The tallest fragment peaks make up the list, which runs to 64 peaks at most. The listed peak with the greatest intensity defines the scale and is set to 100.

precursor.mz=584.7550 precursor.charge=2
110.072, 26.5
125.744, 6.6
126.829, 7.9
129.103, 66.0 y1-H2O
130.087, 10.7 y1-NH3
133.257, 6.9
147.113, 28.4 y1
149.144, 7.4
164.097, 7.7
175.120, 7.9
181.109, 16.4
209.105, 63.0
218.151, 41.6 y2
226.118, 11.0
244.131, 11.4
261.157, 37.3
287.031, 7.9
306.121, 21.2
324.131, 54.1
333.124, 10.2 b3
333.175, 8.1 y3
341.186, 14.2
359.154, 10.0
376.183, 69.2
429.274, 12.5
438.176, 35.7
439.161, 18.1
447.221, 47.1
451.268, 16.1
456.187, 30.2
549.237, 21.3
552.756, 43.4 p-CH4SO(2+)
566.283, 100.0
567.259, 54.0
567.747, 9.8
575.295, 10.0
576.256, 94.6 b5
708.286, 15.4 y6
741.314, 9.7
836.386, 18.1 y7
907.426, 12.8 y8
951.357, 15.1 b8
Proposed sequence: M[Oxidation]NAKDEMDAK
Match confidence: confident
Other candidates: nothing close
Elemental formula: C45H77N13O19S2; Calculated mass: 1167.4900 Da; Mass error: +4.6 ppm; Explained intensity: 33%; Backbone bonds with an ion: 7 of 9; Protein: Methyl-viologen-reducing hydrogenase, delta subunit (DEACI_4126, A0A8S0VYR2); Residues: 1-10; Species: Acididesulfobacillus acetoxydans; Precursor neutral mass: 1167.495 Da; Residues the ladder does not order: M1-N2, E6-M7

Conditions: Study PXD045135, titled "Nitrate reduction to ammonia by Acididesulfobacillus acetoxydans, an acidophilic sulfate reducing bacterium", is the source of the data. The sample originates from Acididesulfobacillus acetoxydans. For digestion, trypsin was used. Peptides were fragmented with HCD and the spectra were recorded on Orbitrap Exploris 480.